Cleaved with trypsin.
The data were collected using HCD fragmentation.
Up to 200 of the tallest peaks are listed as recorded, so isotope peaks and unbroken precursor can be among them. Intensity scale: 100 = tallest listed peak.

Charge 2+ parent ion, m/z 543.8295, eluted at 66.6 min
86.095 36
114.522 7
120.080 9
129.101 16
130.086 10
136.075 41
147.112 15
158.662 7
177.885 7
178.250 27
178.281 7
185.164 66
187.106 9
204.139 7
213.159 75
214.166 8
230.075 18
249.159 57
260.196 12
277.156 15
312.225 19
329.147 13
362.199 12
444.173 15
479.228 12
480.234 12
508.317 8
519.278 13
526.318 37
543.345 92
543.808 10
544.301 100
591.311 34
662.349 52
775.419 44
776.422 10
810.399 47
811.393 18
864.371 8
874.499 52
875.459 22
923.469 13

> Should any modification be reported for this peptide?
No.

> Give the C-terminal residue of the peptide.
The residue is lysine (K).

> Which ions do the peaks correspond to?
147.112 y(1) | 362.199 y(4) | 591.311 y(7) | 662.349 y(8) | 775.419 y(9) | 874.499 y(10) | 213.159 b(2) | 312.225 b(3) | 129.101 y(1)-18 | 130.086 y(1)-17 | 187.106 y(2)-17 | 185.164 a(2) | 86.095 Imm-L/I | 776.422 y(9)+i

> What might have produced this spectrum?
VIVLAGTAGTGK [confident]

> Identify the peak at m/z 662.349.
That peak, m/z 662.349, is y(8): the last 8 residues (AGTAGTGK), charge 1+.

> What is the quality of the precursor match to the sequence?
Calc. m/z 543.8295, error 0.0 ppm.